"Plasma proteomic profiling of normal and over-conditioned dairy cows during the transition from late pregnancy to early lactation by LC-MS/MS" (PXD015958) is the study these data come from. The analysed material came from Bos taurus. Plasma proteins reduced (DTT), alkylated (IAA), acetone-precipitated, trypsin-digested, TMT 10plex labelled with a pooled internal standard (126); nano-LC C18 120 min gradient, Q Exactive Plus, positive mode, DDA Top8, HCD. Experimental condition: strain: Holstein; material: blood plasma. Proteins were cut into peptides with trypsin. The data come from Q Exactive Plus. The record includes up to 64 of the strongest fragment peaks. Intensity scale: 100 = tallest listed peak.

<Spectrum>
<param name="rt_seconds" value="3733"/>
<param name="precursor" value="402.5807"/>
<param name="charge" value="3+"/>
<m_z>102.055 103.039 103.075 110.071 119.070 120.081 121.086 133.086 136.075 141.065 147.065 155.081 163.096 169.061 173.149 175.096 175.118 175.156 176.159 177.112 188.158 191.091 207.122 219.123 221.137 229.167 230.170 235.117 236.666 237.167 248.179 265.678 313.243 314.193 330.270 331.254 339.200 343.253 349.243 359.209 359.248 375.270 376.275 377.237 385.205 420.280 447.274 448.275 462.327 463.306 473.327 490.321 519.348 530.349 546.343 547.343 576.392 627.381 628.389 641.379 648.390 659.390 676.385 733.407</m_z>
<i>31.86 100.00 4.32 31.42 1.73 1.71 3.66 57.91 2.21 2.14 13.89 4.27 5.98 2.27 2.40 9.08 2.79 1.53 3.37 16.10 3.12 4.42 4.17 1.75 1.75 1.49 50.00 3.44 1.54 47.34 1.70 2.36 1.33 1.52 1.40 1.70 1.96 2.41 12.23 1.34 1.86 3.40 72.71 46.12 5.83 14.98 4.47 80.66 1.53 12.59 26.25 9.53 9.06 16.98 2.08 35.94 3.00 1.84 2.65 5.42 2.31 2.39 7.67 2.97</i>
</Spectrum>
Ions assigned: {"102.055": "immonium E", "120.081": "immonium F", "155.081": "internal-GP", "230.170": "cleaved tag", "237.167": "y(2)²⁺", "265.678": "y(3)²⁺", "349.243": "a(1)", "359.248": "y(1)-NH3", "376.275": "y(1)", "377.237": "b(1)", "420.280": "a(2)", "448.275": "b(2)", "473.327": "y(2)", "519.348": "a(3)", "530.349": "y(3)", "547.343": "b(3)", "641.379": "y(4)-H2O", "648.390": "a(4)", "659.390": "y(4)", "676.385": "b(4)", "733.407": "b(5)"}
Proposed peptides:
1. (+229.16)-FAVEGPK(+229.16), very high, 99%
Calculated monoisotopic mass: 1204.7222 Da
Matched intensity: 58%
From protein: Albumin (ALB, P02769)
Protein positions: 591-597
Measured neutral mass: 1204.720 Da
Termini: one end was not made by the enzyme
Order taken from the database: none